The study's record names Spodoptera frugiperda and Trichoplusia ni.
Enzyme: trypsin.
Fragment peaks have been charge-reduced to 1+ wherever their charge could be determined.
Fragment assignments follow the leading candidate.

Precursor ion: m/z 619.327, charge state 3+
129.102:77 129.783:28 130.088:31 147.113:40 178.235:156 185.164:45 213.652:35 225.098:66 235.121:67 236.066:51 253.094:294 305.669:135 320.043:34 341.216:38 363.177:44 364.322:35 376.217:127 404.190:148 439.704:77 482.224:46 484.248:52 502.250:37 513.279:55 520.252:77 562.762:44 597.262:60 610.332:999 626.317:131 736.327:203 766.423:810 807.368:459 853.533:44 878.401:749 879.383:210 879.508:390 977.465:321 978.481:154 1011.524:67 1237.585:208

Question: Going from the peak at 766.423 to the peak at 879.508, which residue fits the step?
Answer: The residue mass of leucine or isoleucine (L/I) is 113.084, which matches the gap of 113.085.

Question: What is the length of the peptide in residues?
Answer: 18 residues in total.

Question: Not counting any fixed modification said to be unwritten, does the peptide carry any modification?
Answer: Modifications to report: none.

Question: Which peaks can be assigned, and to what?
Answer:
  147.113 y1
  376.217 y3
  513.279 y4
  610.332 y5
  305.669 y5++
  766.423 y7
  879.508 y8
  253.094 b2
  520.252 b5
  736.327 b7
  807.368 b8
  404.190 b8++
  878.401 b9
  439.704 b9++
  977.465 b10
  129.102 y1-H2O
  130.088 y1-NH3
  225.098 a2
  235.121 int(HP)
  363.177 int(PHQ)

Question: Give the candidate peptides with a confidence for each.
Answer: {"DHPAVTDAAVIGVPHQTK": 0.99}

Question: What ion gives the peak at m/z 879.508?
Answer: The ion observed at m/z 879.508 is y8. It represents the last 8 residues (IGVPHQTK), charge 1+.

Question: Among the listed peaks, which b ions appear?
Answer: b2, b5, b7, b8, b9 and b10.